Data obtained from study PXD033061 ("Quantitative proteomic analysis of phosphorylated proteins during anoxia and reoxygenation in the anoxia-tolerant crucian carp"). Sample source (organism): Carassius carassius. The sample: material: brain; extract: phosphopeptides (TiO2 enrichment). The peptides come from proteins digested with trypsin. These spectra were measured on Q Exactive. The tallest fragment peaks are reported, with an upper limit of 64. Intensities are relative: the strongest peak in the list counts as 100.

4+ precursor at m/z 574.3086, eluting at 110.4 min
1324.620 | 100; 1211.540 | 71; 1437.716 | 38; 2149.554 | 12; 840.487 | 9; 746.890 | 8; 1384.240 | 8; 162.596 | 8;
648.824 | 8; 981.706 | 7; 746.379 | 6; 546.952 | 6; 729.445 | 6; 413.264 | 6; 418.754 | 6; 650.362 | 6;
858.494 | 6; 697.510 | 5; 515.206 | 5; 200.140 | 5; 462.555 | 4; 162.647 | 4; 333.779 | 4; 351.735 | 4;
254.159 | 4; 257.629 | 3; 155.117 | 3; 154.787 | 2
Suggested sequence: RPGAGGDDERAELIQELNILK
Confidence in the match: 0.90
Other candidates: none
Molecular formula: C97H164N30O34; Monoisotopic mass: 2293.2026 Da; Precursor error: +1.2 ppm; Share of listed intensity explained: 64%; Bonds covered: 5 of 20; Observed mass: 2293.205 Da; Residues whose order the peaks leave open: R1-P2, G3-E12, E16-K21
Peak annotations: b13+ = 1324.620, b12+ = 1211.540, b14+ = 1437.716, y7-NH3+ = 840.487, y6+ = 729.445, b2+ = 254.159